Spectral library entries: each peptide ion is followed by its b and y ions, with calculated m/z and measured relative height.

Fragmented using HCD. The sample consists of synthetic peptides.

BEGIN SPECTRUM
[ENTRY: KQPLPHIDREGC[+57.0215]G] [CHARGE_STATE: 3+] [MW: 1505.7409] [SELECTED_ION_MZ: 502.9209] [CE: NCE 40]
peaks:
472.2061	1.000 <y8^2>
520.7325	0.950 <y9^2>
806.3461	0.868 <y7>
693.2621	0.508 <y6>
1040.4578	0.488 <y9>
943.4050	0.268 <y8>
578.2351	0.249 <y5>
257.1608	0.122 <b2>
467.2976	0.107 <b4>
236.0699	0.083 <y2>
354.2136	0.050 <b3>
577.2746	0.041 <y10^2>
564.3504	0.039 <b5>
1153.5419	0.039 <y10>
625.8010	0.039 <y11^2>
351.2083	0.028 <b6^2>
293.0914	0.020 <y3>
701.4093	0.015 <b6>
422.1340	0.013 <y4>
636.3464	0.004 <b11^2>
END SPECTRUM

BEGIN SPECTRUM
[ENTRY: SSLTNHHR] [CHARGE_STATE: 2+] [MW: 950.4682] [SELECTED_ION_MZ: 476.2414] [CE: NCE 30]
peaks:
664.3274	1.000 <y5>
175.1190	0.664 <y1>
389.2031	0.550 <b4>
389.2094	0.550 <y6^2>
563.2797	0.454 <y4>
312.1779	0.433 <y2>
777.4114	0.354 <y6>
432.7254	0.352 <y7^2>
332.6673	0.331 <y5^2>
449.2368	0.322 <y3>
175.0713	0.265 <b2>
END SPECTRUM

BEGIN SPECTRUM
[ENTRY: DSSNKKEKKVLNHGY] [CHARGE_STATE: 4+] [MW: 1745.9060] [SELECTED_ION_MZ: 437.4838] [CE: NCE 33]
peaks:
515.6230	1.000 <y13^3>
544.6337	0.765 <y14^3>
239.1026	0.404 <y2>
182.0812	0.378 <y1>
603.2885	0.289 <y5>
702.3569	0.241 <y6>
376.1616	0.210 <y3>
479.7771	0.199 <y8^2>
203.0663	0.193 <b2>
490.2045	0.173 <y4>
486.6123	0.152 <y12^3>
522.6180	0.150 <b14^3>
523.2855	0.137 <b9^2>
608.3458	0.119 <y10^2>
415.7296	0.115 <y7^2>
503.6108	0.106 <b13^3>
672.3933	0.094 <y11^2>
544.2984	0.085 <y9^2>
830.4519	0.052 <y7>
302.1479	0.035 <y5^2>
729.4148	0.035 <y12^2>
448.5980	0.032 <y11^3>
572.8196	0.028 <b10^2>
629.3617	0.027 <b11^2>
351.6821	0.026 <y6^2>
405.8997	0.024 <y10^3>
382.2155	0.023 <b10^3>
686.3832	0.019 <b12^2>
349.1927	0.014 <b9^3>
789.3737	0.013 <b7>
772.9308	0.012 <y13^2>
457.9245	0.011 <b12^3>
END SPECTRUM

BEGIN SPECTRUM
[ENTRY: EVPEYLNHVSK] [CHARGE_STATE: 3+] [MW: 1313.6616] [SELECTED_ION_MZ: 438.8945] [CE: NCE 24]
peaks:
543.7825	1.000 <y9^2>
860.4625	0.108 <y7>
229.1183	0.089 <b2>
430.7349	0.062 <y7^2>
234.1448	0.048 <y2>
495.2562	0.047 <y8^2>
989.5051	0.047 <y8>
584.3151	0.042 <y5>
697.3992	0.039 <y6>
333.2133	0.023 <y3>
147.1128	0.019 <y1>
470.2722	0.019 <y4>
349.2032	0.015 <y6^2>
235.6397	0.009 <y4^2>
593.3168	0.008 <y10^2>
326.1711	0.004 <b3>
292.6612	0.004 <y5^2>
END SPECTRUM

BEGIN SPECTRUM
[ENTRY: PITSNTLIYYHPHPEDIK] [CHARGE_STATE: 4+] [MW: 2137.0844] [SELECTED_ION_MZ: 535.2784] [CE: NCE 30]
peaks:
706.3539	1.000 <y11^2>
649.8118	0.731 <y10^2>
835.4308	0.666 <y7>
260.1969	0.633 <y2>
614.3144	0.585 <b6>
147.1128	0.387 <y1>
601.3192	0.337 <y5>
513.2648	0.285 <b13^3>
513.2667	0.285 <b5>
211.1441	0.262 <b2>
568.2802	0.262 <y9^2>
486.7485	0.254 <y8^2>
738.3781	0.175 <y6>
727.3985	0.147 <b7>
762.8959	0.126 <y12^2>
972.4897	0.114 <y8>
399.2238	0.105 <b4>
312.1918	0.097 <b3>
471.2383	0.068 <y11^3>
375.2238	0.054 <y3>
504.2664	0.051 <y4>
END SPECTRUM

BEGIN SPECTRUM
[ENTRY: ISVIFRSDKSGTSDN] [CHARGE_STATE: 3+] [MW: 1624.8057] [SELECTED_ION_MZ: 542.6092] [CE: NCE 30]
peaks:
756.8681	1.000 <y14^2>
713.3521	0.510 <y13^2>
663.8179	0.287 <y12^2>
201.1234	0.136 <b2>
133.0608	0.135 <y1>
607.2758	0.096 <y11^2>
747.3834	0.086 <b14^2>
248.0877	0.022 <y2>
300.1918	0.019 <b3>
1213.5443	0.015 <y11>
708.3159	0.015 <y7>
493.1889	0.012 <y5>
335.1198	0.012 <y3>
910.3748	0.011 <y9>
580.2209	0.010 <y6>
END SPECTRUM

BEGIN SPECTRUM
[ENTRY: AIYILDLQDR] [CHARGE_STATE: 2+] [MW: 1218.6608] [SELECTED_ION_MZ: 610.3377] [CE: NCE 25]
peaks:
759.3995	1.000 <y6>
348.1918	0.565 <b3>
646.3155	0.562 <y5>
1035.5470	0.527 <y8>
872.4836	0.396 <y7>
518.2771	0.348 <y8^2>
185.1284	0.285 <b2>
461.2758	0.277 <b4>
531.2885	0.156 <y4>
418.2045	0.095 <y3>
574.3599	0.066 <b5>
290.1459	0.049 <y2>
175.1190	0.039 <y1>
689.3868	0.035 <b6>
436.7455	0.018 <y7^2>
380.2034	0.016 <y6^2>
802.4709	0.015 <b7>
574.8192	0.014 <y9^2>
930.5295	0.004 <b8>
1148.6310	0.001 <y9>
END SPECTRUM

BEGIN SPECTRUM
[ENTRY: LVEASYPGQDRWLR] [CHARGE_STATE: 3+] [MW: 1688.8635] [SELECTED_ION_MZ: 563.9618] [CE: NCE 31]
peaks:
739.3628	1.000 <y12^2>
674.8415	0.317 <y11^2>
639.3229	0.172 <y10^2>
514.2752	0.171 <y8^2>
213.1598	0.150 <b2>
788.8970	0.114 <y13^2>
175.1190	0.057 <y1>
595.8069	0.049 <y9^2>
630.3834	0.042 <y4>
342.2024	0.026 <b3>
315.6954	0.020 <y4^2>
474.2823	0.015 <y3>
465.7488	0.010 <y7^2>
1027.5432	0.009 <y8>
413.2395	0.005 <b4>
288.2030	0.004 <y2>
END SPECTRUM

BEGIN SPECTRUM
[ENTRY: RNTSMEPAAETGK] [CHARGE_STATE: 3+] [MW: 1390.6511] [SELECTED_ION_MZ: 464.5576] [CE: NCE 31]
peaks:
673.3515	1.000 <y7>
590.2715	0.800 <b5>
337.1794	0.763 <y7^2>
719.3141	0.628 <b6>
459.2310	0.545 <b4>
576.2988	0.400 <y6>
505.2617	0.284 <y5>
305.1819	0.203 <y3>
147.1128	0.177 <y1>
434.2245	0.106 <y4>
204.1343	0.074 <y2>
372.1990	0.053 <b3>
802.3941	0.043 <y8>
230.1192	0.028 <b4^2>
END SPECTRUM

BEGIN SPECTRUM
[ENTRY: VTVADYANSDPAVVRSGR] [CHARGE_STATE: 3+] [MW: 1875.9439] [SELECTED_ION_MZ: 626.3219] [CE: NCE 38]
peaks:
421.2538	1.000 <y8^2>
696.3549	0.099 <y13^2>
201.1234	0.095 <b2>
614.8233	0.073 <y12^2>
841.5002	0.067 <y8>
789.3870	0.058 <y15^2>
753.8684	0.048 <y14^2>
579.3047	0.044 <y11^2>
175.1190	0.027 <y1>
319.1725	0.025 <y3>
838.9212	0.023 <y16^2>
522.2833	0.020 <y10^2>
889.4450	0.007 <y17^2>
574.3420	0.007 <y5>
337.2088	0.007 <y6^2>
478.7672	0.006 <y9^2>
232.1404	0.006 <y2>
673.4104	0.006 <y6>
300.1918	0.005 <b3>
744.4475	0.005 <y7>
1043.5592	0.005 <y10>
475.2736	0.004 <y4>
956.5272	0.004 <y9>
372.7274	0.004 <y7^2>
371.2289	0.004 <b4>
1157.6022	0.004 <y11>
287.6746	0.003 <y5^2>
486.2558	0.003 <b5>
1228.6393	0.002 <y12>
END SPECTRUM

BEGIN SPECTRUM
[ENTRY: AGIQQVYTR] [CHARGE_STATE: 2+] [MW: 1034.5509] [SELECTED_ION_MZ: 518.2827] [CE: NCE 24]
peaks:
666.3569	1.000 <y5>
794.4155	0.888 <y6>
439.2299	0.657 <y3>
538.2984	0.489 <y4>
397.7114	0.430 <y6^2>
242.1499	0.427 <b3>
454.2534	0.319 <y7^2>
370.2085	0.233 <b4>
276.1666	0.211 <y2>
597.3355	0.160 <b6>
498.2671	0.114 <b5>
175.1190	0.098 <y1>
482.7642	0.085 <y8^2>
907.4996	0.043 <y7>
760.3988	0.041 <b7>
964.5211	0.032 <y8>
129.0659	0.023 <b2>
861.4465	0.014 <b8>
333.6821	0.010 <y5^2>
END SPECTRUM

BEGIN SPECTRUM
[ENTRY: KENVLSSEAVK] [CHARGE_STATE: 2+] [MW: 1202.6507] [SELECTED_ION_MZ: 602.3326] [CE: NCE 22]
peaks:
1075.5630	1.000 <y10>
733.4091	0.572 <y7>
946.5204	0.547 <y9>
1057.5524	0.508 <b10>
147.1128	0.390 <y1>
958.4840	0.319 <b9>
620.3250	0.294 <y6>
471.2562	0.260 <b4>
887.4469	0.183 <b8>
584.3402	0.177 <b5>
317.2183	0.098 <y3>
832.4775	0.093 <y8>
533.2930	0.074 <y5>
479.7456	0.072 <b9^2>
258.1448	0.062 <b2>
END SPECTRUM